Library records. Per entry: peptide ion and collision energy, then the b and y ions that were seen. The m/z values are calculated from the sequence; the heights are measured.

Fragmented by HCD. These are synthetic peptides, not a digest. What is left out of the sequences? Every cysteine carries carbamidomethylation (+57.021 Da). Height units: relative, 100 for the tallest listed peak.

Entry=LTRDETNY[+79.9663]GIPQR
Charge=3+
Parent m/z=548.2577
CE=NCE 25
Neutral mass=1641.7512
m/z|I|Ion
175.119|3|y1
200.619|28|y3^2
215.139|1|b2
257.161|1|y4^2
303.178|2|y2
400.230|100|y3
407.186|2|y6^2
415.704|2|b7^2
464.208|4|y7^2
486.267|2|b4
513.314|4|y4
537.219|15|b8^2
565.729|18|b9^2
570.336|29|y5
615.310|4|b5
622.271|2|b10^2
714.817|4|y11^2
716.357|8|b6
765.341|7|y12^2
813.365|11|y6
830.400|7|b7
927.408|1|y7
1073.430|2|b8
1130.451|22|b9
1243.535|6|b10

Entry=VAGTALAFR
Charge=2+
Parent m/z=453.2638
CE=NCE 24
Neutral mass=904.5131
m/z|I|Ion
171.113|45|b2
175.119|4|y1
228.134|7|b3
322.187|4|y2
329.182|5|b4
393.224|12|y3
400.219|2|b5
506.309|18|y4
577.346|24|y5
735.415|100|y7
806.452|38|y8

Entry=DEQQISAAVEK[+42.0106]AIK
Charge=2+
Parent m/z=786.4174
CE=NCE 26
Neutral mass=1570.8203
m/z|I|Ion
147.113|5|y1
245.077|10|b2
260.197|2|y2
331.234|4|y3
373.135|16|b3
501.194|34|b4
614.278|16|b5
630.382|11|y5
664.383|3|y12^2
701.310|3|b6
729.451|12|y6
772.347|1|b7
800.488|20|y7
843.384|3|b8
871.525|21|y8
942.453|1|b9
958.557|100|y9
1071.641|36|y10
1199.699|14|y11
1327.758|1|y12

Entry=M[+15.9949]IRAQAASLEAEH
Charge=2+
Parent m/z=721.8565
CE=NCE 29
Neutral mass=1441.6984
m/z|I|Ion
156.077|100|y1
285.119|17|y2
344.184|2|b6^2
356.156|20|y3
423.219|5|b8^2
485.199|6|y4
544.282|6|b10^2
579.800|4|b11^2
685.315|2|y6
687.361|4|b6
756.352|2|y7
758.398|7|b7
845.430|7|b8
958.514|7|b9
1087.556|14|b10
1158.594|11|b11
1287.636|40|b12

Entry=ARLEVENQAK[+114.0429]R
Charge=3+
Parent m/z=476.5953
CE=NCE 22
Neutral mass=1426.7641
m/z|I|Ion
175.119|13|y1
228.146|2|b2
235.640|2|b4^2
244.651|5|y3^2
285.174|3|b5^2
308.680|8|y4^2
341.230|1|b3
349.695|17|b6^2
365.701|24|y5^2
406.717|27|b7^2
417.257|37|y2
430.223|6|y6^2
470.272|39|b4
470.746|38|b8^2
479.757|4|y7^2
488.294|100|y3
506.265|7|b9^2
569.341|61|b5
616.353|31|y4
627.333|5|b10^2
698.383|67|b6
730.395|27|y5
812.426|22|b7
859.438|3|y6
940.485|5|b8
1011.522|2|b9

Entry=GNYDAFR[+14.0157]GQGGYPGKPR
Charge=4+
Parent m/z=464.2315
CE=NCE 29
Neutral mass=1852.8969
m/z|I|Ion
172.072|19|b2
175.119|3|y1
272.172|9|y2
277.674|100|y5^2
335.135|2|b3
359.206|4|y6^2
387.716|4|y7^2
396.220|3|y11^3
400.267|4|y3
416.227|4|y8^2
445.242|11|y12^3
457.288|27|y4
468.921|31|y13^3
507.264|18|y14^3
554.341|96|y5
561.618|9|y15^3
593.826|6|y11^2
667.360|11|y12^2
702.878|18|y13^2
717.404|3|y6
760.392|19|y14^2
774.426|2|y7
831.447|4|y8

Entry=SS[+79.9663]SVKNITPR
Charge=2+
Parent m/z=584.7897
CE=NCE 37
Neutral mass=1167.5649
m/z|I|Ion
175.119|11|y1
272.172|19|y2
364.724|13|y6^2
373.219|24|y3
414.259|3|y7^2
457.775|2|y8^2
486.303|29|y4
600.346|100|y5
728.441|52|y6
827.510|10|y7
914.542|2|y8

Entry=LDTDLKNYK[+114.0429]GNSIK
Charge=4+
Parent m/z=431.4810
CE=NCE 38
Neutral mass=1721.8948
m/z|I|Ion
147.113|73|y1
229.118|35|b2
260.197|21|y2
330.166|7|b3
347.229|24|y3
445.193|12|b4
461.272|13|y4
462.251|5|y7^2
518.293|100|y5
537.278|5|y13^3
583.320|15|y9^2
639.862|5|y10^2
697.375|5|y11^2
760.431|9|y6
923.495|17|y7
963.478|6|b8
1037.537|15|y8
1165.632|2|y9

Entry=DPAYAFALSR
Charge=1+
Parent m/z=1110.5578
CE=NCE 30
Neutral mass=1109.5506
m/z|I|Ion
175.119|3|y1
284.124|2|b3
375.235|1|y3
447.187|1|b4
518.225|3|b5
665.293|4|b6
736.330|4|b7
995.531|100|y9

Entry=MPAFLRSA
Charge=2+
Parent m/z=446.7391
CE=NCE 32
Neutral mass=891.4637
m/z|I|Ion
229.101|3|b2
300.138|7|b3
333.188|5|y3
381.219|46|y7^2
446.272|30|y4
593.341|69|y5
664.378|100|y6
761.430|84|y7

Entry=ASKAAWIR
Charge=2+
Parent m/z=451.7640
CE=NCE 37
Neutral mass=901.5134
m/z|I|Ion
159.076|5|b2
175.119|31|y1
287.171|3|b3
288.203|5|y2
358.208|6|b4
372.729|5|y6^2
416.245|2|y7^2
474.282|14|y3
545.319|43|y4
615.325|1|b6
616.357|100|y5
728.409|2|b7
744.452|13|y6
831.484|3|y7

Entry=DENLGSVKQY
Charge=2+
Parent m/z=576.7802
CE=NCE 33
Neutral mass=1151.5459
m/z|I|Ion
182.081|29|y1
245.077|95|b2
310.140|20|y2
359.120|100|b3
422.214|3|b8^2
438.235|53|y3
472.204|13|b4
529.225|4|b5
537.303|13|y4
616.257|5|b6
624.335|12|y5
681.357|80|y6
794.441|21|y7
908.484|16|y8
971.479|11|b9